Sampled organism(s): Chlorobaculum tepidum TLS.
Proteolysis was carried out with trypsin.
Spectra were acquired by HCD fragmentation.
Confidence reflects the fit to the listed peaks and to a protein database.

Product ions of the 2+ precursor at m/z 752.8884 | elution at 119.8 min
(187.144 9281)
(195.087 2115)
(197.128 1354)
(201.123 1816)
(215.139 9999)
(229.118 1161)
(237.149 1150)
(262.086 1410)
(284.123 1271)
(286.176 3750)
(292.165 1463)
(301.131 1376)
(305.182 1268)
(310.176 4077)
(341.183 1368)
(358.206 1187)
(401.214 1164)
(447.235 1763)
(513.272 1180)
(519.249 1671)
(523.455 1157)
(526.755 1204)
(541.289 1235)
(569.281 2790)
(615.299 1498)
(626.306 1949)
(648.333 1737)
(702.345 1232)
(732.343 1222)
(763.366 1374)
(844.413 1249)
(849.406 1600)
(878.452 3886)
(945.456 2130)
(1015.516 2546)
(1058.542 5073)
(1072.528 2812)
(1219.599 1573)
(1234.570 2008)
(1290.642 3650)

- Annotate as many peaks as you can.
  y2+ +YK (310.176), y3+ +H (447.235), y7+ (878.452), y8+ +H (1015.516), y9+ +G (1072.528), y10+ +F (1219.599), y11+ +A (1290.642), b2+ +TL (215.139), b3+ +A (286.176), b9+ (945.456), b10+ +I (1058.542), y2-H2O+ (292.165), b2-H2O+ (197.128), a2+ (187.144), int(GH) (195.087), int(HY) (301.131)

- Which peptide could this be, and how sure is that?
  1) TLAFGHGFNIHYK | secure, 99%